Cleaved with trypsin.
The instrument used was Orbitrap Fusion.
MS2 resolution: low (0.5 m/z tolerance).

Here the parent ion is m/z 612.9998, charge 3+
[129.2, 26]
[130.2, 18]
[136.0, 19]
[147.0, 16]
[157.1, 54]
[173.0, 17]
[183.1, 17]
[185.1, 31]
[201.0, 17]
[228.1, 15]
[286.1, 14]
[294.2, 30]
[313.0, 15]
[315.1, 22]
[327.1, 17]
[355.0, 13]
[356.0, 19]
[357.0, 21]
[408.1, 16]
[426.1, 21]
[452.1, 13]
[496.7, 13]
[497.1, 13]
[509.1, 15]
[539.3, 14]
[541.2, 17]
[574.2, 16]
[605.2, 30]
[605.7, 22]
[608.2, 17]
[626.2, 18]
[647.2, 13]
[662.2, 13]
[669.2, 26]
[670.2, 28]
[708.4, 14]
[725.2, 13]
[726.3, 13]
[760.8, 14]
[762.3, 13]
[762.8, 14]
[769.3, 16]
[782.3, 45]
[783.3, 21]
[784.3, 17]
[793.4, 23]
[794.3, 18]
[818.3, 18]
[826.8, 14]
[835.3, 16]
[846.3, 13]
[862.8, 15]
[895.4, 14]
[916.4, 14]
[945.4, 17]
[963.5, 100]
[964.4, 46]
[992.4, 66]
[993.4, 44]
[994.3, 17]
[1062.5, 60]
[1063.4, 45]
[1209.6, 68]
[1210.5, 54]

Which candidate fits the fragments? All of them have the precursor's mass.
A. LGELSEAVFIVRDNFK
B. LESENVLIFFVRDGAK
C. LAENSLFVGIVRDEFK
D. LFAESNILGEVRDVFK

Answer: C
b and y ions with a match: 8 for A, 4 for B, 13 for C and 7 for D.

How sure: 99%
Peak identities: y1+ = 147.0; y2+ = 294.2; y6+ = 793.4; y8+ = 963.5; y9+ = 1062.5; y9+++ = 355.0; y10+ = 1209.6; y10++ = 605.2; y13++ = 762.3; y14++ = 826.8; b2+ = 185.1; b5-H2O+ = 497.1; a2+ = 157.1; a3+ = 286.1; y8+ isotope = 964.4; y9+ isotope = 1063.4; y10+ isotope = 1210.5